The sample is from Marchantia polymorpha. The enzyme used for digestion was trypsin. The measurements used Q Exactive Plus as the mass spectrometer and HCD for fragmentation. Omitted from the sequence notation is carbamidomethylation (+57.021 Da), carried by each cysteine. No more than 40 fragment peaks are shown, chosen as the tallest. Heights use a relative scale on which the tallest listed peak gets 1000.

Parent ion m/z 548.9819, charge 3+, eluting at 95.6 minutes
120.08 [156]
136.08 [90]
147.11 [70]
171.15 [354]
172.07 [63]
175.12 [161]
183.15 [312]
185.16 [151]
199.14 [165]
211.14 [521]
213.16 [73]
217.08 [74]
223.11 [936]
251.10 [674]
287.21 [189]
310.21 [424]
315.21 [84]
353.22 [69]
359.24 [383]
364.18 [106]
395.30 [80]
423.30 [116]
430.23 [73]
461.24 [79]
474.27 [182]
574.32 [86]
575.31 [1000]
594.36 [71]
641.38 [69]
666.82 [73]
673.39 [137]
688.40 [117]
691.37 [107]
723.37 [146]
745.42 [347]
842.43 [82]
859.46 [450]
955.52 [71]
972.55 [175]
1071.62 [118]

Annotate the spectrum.
- 175.12: y1+ +R
- 359.24: y3+ +AI
- 474.27: y4+ +D
- 575.31: y5+ +T
- 688.40: y6+ +I
- 745.42: y7+ +G
- 859.46: y8+ +N
- 430.23: y8++
- 972.55: y9+ +I
- 1071.62: y10+ +V
- 641.38: y12++ +PL
- 251.10: b2+ +SY
- 364.18: b3+ +L
- 461.24: b4+ +P
- 574.32: b5+ +L
- 673.39: b6+ +V
- 842.43: y8-NH3+
- 955.52: y9-NH3+
- 223.11: a2+
- 172.07: internal-NG
- 183.15: internal-LP-CO
- 185.16: internal-LV-CO
- 211.14: internal-LP
- 213.16: internal-LV
- 217.08: internal-TD
- 310.21: internal-PLV
- 423.30: internal-LPLV
- 594.36: internal-PLVING
- 136.08: immonium Y

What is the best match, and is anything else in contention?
{"SYLPLVINGITDAIR": 0.99}

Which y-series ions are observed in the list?
y1, y3, y4, y5, y6, y7, y8, y9, y10 and y12.

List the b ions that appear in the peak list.
b2, b3, b4, b5 and b6.

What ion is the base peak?
The ion observed at m/z 575.31 is y5+. It represents the last 5 residues (TDAIR), charge 1+.

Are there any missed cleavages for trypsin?
There are none.